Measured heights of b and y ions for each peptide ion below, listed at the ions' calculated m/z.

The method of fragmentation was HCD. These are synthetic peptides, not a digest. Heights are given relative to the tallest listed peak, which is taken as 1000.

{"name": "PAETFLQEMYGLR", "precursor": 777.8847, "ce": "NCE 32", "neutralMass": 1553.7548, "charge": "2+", "mz_values": [169.097, 175.119, 288.203, 298.140, 345.224, 399.187, 508.288, 546.256, 639.328, 659.340, 768.371, 787.398, 896.429, 916.441, 1009.514, 1047.482, 1156.582, 1257.630, 1386.672, 1457.709], "intensity_values": [660, 160, 30, 680, 180, 320, 180, 180, 320, 80, 500, 40, 1000, 40, 960, 20, 680, 640, 440, 260], "label": ["b2", "y1", "y2", "b3", "y3", "b4", "y4", "b5", "y5", "b6", "y6", "b7", "y7", "b8", "y8", "b9", "y9", "y10", "y11", "y12"]}

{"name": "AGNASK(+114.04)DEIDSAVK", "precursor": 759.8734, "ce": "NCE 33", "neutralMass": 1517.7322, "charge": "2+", "mz_values": [129.066, 147.113, 243.109, 246.181, 314.146, 317.218, 401.178, 404.250, 519.277, 559.788, 603.304, 632.361, 638.823, 643.316, 695.844, 724.355, 758.343, 761.404, 876.431, 887.385, 1115.496, 1118.569, 1205.601, 1276.638], "intensity_values": [90, 410, 770, 310, 320, 130, 70, 440, 520, 70, 220, 280, 110, 50, 70, 70, 70, 400, 1000, 60, 50, 440, 710, 180], "label": ["b2", "y1", "b3", "y2", "b4", "y3", "b5", "y4", "y5", "y9 2+", "y10 2+", "y6", "y11 2+", "b6", "y12 2+", "y13 2+", "b7", "y7", "y8", "b8", "b10", "y9", "y10", "y11"]}

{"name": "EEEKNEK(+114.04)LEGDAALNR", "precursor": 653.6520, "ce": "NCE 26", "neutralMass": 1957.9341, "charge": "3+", "mz_values": [175.119, 259.092, 289.162, 388.135, 402.246, 423.209, 473.283, 479.751, 501.230, 516.230, 544.320, 557.772, 600.820, 622.294, 630.273, 650.804, 659.347, 665.341, 708.318, 716.369, 722.363, 743.836, 759.316, 779.355, 786.410, 835.897, 845.411, 850.932, 915.453, 958.495, 1001.453, 1114.537], "intensity_values": [30, 90, 60, 20, 160, 40, 250, 60, 70, 10, 280, 90, 80, 170, 20, 50, 210, 30, 90, 1000, 50, 40, 70, 30, 90, 10, 640, 190, 30, 200, 50, 40], "label": ["y1", "b2", "y2", "b3", "y3", "y8 2+", "y4", "y9 2+", "b7 2+", "b4", "y5", "b8 2+", "y10 2+", "b9 2+", "b5", "b10 2+", "y6", "y11 2+", "b11 2+", "y7", "y12 2+", "b12 2+", "b6", "b13 2+", "y13 2+", "b14 2+", "y8", "y14 2+", "y15 2+", "y9", "b7", "b8"]}

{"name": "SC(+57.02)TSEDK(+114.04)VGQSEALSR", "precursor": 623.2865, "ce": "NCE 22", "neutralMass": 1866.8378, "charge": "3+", "mz_values": [175.119, 248.070, 262.151, 331.677, 349.118, 375.235, 395.706, 424.217, 436.150, 446.272, 461.682, 473.751, 511.216, 539.727, 565.192, 575.315, 594.820, 603.756, 647.272, 652.334, 662.347, 680.219, 711.794, 716.855, 747.312, 760.371, 790.405, 810.895, 847.427, 922.357, 946.495, 1021.425, 1078.447, 1206.505], "intensity_values": [10, 370, 60, 30, 70, 70, 40, 70, 20, 160, 30, 60, 80, 20, 20, 130, 50, 90, 60, 100, 370, 50, 30, 80, 30, 320, 100, 1000, 360, 60, 50, 100, 40, 10], "label": ["y1", "b2", "y2", "y6 2+", "b3", "y3", "y7 2+", "y8 2+", "b4", "y4", "b7 2+", "y9 2+", "b8 2+", "b9 2+", "b5", "y5", "y10 2+", "b10 2+", "b11 2+", "y11 2+", "y6", "b6", "b12 2+", "y12 2+", "b13 2+", "y13 2+", "y7", "y14 2+", "y8", "b7", "y9", "b8", "b9", "b10"]}

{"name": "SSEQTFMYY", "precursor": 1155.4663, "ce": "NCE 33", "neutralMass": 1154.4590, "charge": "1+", "mz_values": [175.071, 182.081, 304.114, 345.145, 432.173, 476.185, 533.220, 680.289, 811.329], "intensity_values": [100, 50, 260, 1000, 480, 80, 560, 340, 160], "label": ["b2", "y1", "b3", "y2", "b4", "y3", "b5", "b6", "b7"]}

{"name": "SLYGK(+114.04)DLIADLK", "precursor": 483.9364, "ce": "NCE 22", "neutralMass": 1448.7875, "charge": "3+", "mz_values": [147.113, 201.123, 260.197, 280.176, 332.177, 364.187, 375.224, 389.690, 446.261, 502.774, 515.301, 543.811, 559.345, 595.806, 625.343, 663.346, 672.429, 681.885, 778.373, 787.456, 891.457], "intensity_values": [20, 220, 100, 30, 30, 20, 20, 10, 190, 10, 40, 110, 180, 10, 1000, 20, 30, 10, 30, 60, 80], "label": ["y1", "b2", "y2", "y5 2+", "b5 2+", "b3", "y3", "b6 2+", "y4", "b8 2+", "y8 2+", "y9 2+", "y5", "b10 2+", "y10 2+", "b5", "y6", "y11 2+", "b6", "y7", "b7"]}

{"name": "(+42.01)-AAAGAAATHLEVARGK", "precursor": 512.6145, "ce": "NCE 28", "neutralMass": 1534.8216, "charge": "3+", "mz_values": [147.113, 185.092, 256.129, 313.151, 384.188, 455.267, 505.791, 541.309, 576.828, 612.346, 640.857, 659.383, 676.376, 711.894, 772.468, 909.526], "intensity_values": [50, 290, 100, 100, 50, 70, 70, 100, 230, 180, 1000, 40, 320, 150, 30, 30], "label": ["y1", "b2", "b3", "b4", "b5", "y8 2+", "y9 2+", "y10 2+", "y11 2+", "y12 2+", "y13 2+", "y6", "y14 2+", "y15 2+", "y7", "y8"]}

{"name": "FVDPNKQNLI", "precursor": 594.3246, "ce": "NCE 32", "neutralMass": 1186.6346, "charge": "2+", "mz_values": [132.102, 245.186, 247.144, 362.171, 413.743, 472.235, 528.777, 615.382, 701.362, 729.425, 826.478, 829.420, 941.505, 943.463], "intensity_values": [242, 220, 912, 813, 209, 132, 110, 198, 110, 154, 1000, 209, 604, 670], "label": ["y1", "y2", "b2", "b3", "y7 2+", "b8 2+", "b9 2+", "y5", "b6", "y6", "y7", "b7", "y8", "b8"]}

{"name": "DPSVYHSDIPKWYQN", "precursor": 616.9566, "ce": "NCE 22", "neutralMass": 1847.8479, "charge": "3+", "mz_values": [133.061, 213.087, 261.119, 418.208, 451.188, 507.730, 725.841, 775.375, 794.875, 818.891, 835.410, 858.904, 901.369, 1014.453], "intensity_values": [650, 240, 110, 430, 340, 510, 190, 180, 280, 900, 620, 1000, 360, 560], "label": ["y1", "b2", "y2", "y6 2+", "b8 2+", "b9 2+", "y11 2+", "y12 2+", "b13 2+", "y13 2+", "y6", "b14 2+", "b8", "b9"]}

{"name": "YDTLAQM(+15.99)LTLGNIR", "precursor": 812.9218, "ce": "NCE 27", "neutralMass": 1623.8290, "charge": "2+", "mz_values": [175.119, 279.098, 288.203, 380.145, 402.246, 459.267, 467.263, 493.229, 531.292, 564.266, 566.811, 572.352, 623.353, 673.399, 673.877, 692.325, 731.390, 786.483, 839.360, 933.519, 952.444, 1053.492, 1061.577, 1132.614, 1166.576, 1245.698, 1337.641, 1346.746, 1450.725, 1461.773], "intensity_values": [190, 300, 140, 760, 130, 870, 20, 150, 110, 220, 100, 500, 100, 800, 150, 110, 40, 620, 120, 660, 80, 50, 870, 1000, 30, 110, 10, 60, 20, 20], "label": ["y1", "b2", "y2", "b3", "y3", "y4", "y8 2+", "b4", "y9 2+", "b5", "y10 2+", "y5", "y11 2+", "y6", "y12 2+", "b6", "y13 2+", "y7", "b7", "y8", "b8", "b9", "y9", "y10", "b10", "y11", "b12", "y12", "b13", "y13"]}

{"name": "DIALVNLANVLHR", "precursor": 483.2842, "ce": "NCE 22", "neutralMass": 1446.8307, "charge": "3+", "mz_values": [175.119, 229.118, 300.155, 312.178, 413.239, 425.262, 468.772, 518.307, 574.849, 610.367, 638.373, 709.410, 936.537], "intensity_values": [20, 230, 90, 20, 20, 20, 70, 200, 190, 1000, 30, 30, 20], "label": ["y1", "b2", "b3", "y2", "b4", "y3", "y8 2+", "y9 2+", "y10 2+", "y11 2+", "y5", "y6", "y8"]}

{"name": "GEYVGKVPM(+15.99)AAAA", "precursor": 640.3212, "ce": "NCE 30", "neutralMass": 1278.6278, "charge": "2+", "mz_values": [161.092, 187.071, 232.129, 350.135, 449.203, 489.242, 524.760, 547.254, 560.279, 634.320, 733.388, 831.439, 930.508, 1048.513, 1093.571, 1119.550], "intensity_values": [270, 320, 100, 1000, 280, 270, 430, 560, 220, 100, 420, 580, 300, 150, 80, 120], "label": ["y2", "b2", "y3", "b3", "b4", "b9 2+", "b10 2+", "y6", "b11 2+", "b6", "b7", "y9", "y10", "b10", "y11", "b11"]}

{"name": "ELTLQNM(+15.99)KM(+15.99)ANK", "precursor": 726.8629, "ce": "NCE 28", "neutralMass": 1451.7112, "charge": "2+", "mz_values": [147.113, 243.134, 261.156, 332.193, 344.182, 457.266, 479.228, 498.734, 555.276, 585.324, 596.789, 605.800, 607.323, 662.342, 699.367, 754.359, 868.402, 996.460, 1109.544, 1121.533, 1192.570, 1210.592, 1306.613], "intensity_values": [195, 354, 305, 293, 549, 85, 134, 85, 354, 110, 159, 1000, 171, 244, 85, 146, 512, 378, 256, 110, 122, 268, 98], "label": ["y1", "b2", "y2", "y3", "b3", "b4", "y4", "y8 2+", "y9 2+", "b5", "b10 2+", "y10 2+", "y5", "y11 2+", "b6", "y6", "y7", "y8", "y9", "b9", "b10", "y10", "b11"]}

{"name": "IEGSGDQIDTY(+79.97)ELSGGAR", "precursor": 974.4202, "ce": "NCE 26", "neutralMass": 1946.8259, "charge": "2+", "mz_values": [175.119, 243.134, 303.178, 360.199, 447.231, 559.236, 560.315, 687.294, 689.358, 800.378, 853.357, 915.405, 917.878, 932.387, 1033.435, 1148.462, 1261.546, 1389.605, 1504.632, 1561.653], "intensity_values": [50, 140, 40, 150, 220, 120, 110, 50, 60, 140, 670, 120, 170, 210, 300, 1000, 330, 40, 60, 70], "label": ["y1", "b2", "y3", "y4", "y5", "b6", "y6", "b7", "y7", "b8", "y16 2+", "b9", "y17 2+", "y8", "y9", "y10", "y11", "y12", "y13", "y14"]}